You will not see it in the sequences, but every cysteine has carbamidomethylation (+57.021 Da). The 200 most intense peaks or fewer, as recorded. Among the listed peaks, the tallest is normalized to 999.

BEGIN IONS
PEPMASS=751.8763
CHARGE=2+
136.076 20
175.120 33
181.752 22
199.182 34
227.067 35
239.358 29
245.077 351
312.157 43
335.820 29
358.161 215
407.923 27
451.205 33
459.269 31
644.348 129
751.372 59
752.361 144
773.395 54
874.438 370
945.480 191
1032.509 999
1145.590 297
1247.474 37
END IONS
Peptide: EDIISATEGQGVQR, 0.99
Mods: none; Chemical formula: C61H103N19O25; Theoretical neutral mass: 1501.7372 Da; Precursor mass error: +0.5 ppm; Share of listed intensity explained: 85%; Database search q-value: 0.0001; Neutral mass: 1501.738 Da; Stretches of unproven order: E1-D2, G9-Q10, G11-Q13
Annotated peaks: y(1) 175.12, b(2)-H2O 227.07, b(2) 245.08, b(3) 358.16, y(4) 459.27, y(6) 644.35, y(7) 773.40, y(8) 874.44, y(9) 945.48, y(10) 1032.51, y(11) 1145.59

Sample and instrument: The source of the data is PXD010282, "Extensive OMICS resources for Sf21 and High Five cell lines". The study covers Spodoptera frugiperda and Trichoplusia ni. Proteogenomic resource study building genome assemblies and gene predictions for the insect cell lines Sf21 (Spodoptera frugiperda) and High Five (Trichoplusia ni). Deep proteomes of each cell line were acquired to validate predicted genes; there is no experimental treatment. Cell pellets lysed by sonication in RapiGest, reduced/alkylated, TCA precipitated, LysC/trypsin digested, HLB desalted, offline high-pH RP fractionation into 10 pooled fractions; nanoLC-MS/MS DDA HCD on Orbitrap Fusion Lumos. Conditions of this sample: strain: High Five; material: cells; extract: tryptic peptides, high pH reversed-phase prefractionated; method: MaxQuant Andromeda peak list, HCD FTMS. Enzyme: trypsin. Multiply charged fragments may be listed at their singly charged m/z, since the data were charge-deconvoluted.